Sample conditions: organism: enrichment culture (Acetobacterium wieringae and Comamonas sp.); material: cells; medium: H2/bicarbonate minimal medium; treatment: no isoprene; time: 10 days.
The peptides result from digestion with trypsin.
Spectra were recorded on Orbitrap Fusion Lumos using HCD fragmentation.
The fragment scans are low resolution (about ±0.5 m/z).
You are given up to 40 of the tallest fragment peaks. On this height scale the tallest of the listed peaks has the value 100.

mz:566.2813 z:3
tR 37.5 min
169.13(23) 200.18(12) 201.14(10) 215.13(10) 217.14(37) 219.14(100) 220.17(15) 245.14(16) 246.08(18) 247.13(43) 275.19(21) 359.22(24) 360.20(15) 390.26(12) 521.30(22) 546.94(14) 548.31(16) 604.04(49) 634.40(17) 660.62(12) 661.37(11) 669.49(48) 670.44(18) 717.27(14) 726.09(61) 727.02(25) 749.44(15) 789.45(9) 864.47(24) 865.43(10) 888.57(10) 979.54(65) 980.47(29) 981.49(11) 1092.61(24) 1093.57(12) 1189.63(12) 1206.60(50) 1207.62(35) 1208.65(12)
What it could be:
* FVLMNLDDDIMDKK (prob. 0.99)
Modifications: none
Theoretical neutral mass: 1695.8212 Da
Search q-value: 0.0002
Measured neutral mass: 1695.822 Da
Residues the ladder does not order: F1-V2
Fragment ions: a2+ at 219.14 | b2+ at 247.13 | y2+ at 275.19 | y3+ at 390.26 | y4+ at 521.30 | y9++ at 546.94 | y10++ at 604.04 | y5+ at 634.40 | y11++ at 669.49 | y12++ at 726.09 | y6+ at 749.44 | y7+ at 864.47 | y7+ 13C at 865.43 | y8+ at 979.54 | y8+ 13C at 980.47 | y9+ at 1092.61 | y9+ 13C at 1093.57 | y10-NH3+ at 1189.63 | y10+ at 1206.60 | y10+ 13C at 1207.62